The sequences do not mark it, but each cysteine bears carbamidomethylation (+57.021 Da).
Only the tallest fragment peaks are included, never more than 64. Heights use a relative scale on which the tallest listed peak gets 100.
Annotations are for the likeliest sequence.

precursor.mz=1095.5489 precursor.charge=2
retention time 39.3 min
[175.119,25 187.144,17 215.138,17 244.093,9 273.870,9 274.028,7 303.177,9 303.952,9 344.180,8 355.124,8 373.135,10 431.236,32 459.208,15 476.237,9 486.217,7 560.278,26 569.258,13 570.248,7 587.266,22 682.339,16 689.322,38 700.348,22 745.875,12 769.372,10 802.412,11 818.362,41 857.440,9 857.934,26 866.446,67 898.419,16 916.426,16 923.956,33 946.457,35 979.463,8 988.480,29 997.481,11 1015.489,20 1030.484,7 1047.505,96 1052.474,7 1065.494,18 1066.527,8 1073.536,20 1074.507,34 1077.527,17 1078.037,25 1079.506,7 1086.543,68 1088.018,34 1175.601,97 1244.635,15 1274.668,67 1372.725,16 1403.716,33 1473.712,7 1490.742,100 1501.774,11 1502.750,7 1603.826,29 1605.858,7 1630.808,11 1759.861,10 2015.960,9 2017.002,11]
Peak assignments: 175.119 = y1 +R, 303.177 = y2 +Q, 431.236 = y3 +Q, 560.278 = y4 +E, 689.322 = y5 +E, 818.362 = y6 +E, 946.457 = y7 +K, 1047.505 = y8 +T, 1175.601 = y9 +K, 1274.668 = y10 +V, 1403.716 = y11 +E, 1490.742 = y12 +S, 745.875 = y12^2, 1603.826 = y13 +L, 802.412 = y13^2, 866.446 = y14^2 +Q, 923.956 = y15^2 +D, 988.480 = y16^2 +E, 215.138 = b2 +TL, 344.180 = b3 +E, 459.208 = b4 +D, 587.266 = b5 +Q, 700.348 = b6 +L, 916.426 = b8 +SE, 1015.489 = b9 +V, 1244.635 = b11 +KT, 1372.725 = b12 +K, 1501.774 = b13 +E, 1630.808 = b14 +E, 1759.861 = b15 +E, 2015.960 = b17 +QQ, 1030.484 = y8-NH3, 1473.712 = y12-NH3, 857.440 = y14-H2O^2, 857.934 = y14-NH3^2, 569.258 = b5-H2O, 682.339 = b6-H2O, 769.372 = b7-H2O, 898.419 = b8-H2O, 997.481 = b9-H2O, 187.144 = a2, 1086.543 = precursor-H2O^2, 244.093 = int. DQ, 355.124 = int. EDQ-H2O, 373.135 = int. EDQ, 486.217 = int. LEDQ
Candidate peptides:
  TLEDQLSEVKTKEEEQQR [almost certain, 99%]
Modified residues: none; Chemical formula: C90H152N26O37; Mass error: +0.9 ppm; Explained intensity: 83%; Bond coverage: 16 of 17; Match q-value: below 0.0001; Taxon: Mus musculus; Precursor neutral mass: 2189.083 Da; Residues whose order the peaks leave open: T1-L2

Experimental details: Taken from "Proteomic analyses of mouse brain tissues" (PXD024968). The sample was obtained from Mus musculus. The study examines brain proteome changes in a creatine transporter (Slc6a8) knockout mouse model of creatine transporter deficiency and the effect of intranasal dodecyl creatine ester treatment. Label-free proteomics was done on cortex, hippocampus, cerebellum, brain stem and muscle from wild-type, vehicle-treated knockout and treated knockout mice (8 per group). This run set holds vehicle-treated knockout and wild-type mice. Digested with trypsin. The peptide ions were fragmented by HCD; the mass spectrometer was Q Exactive HF.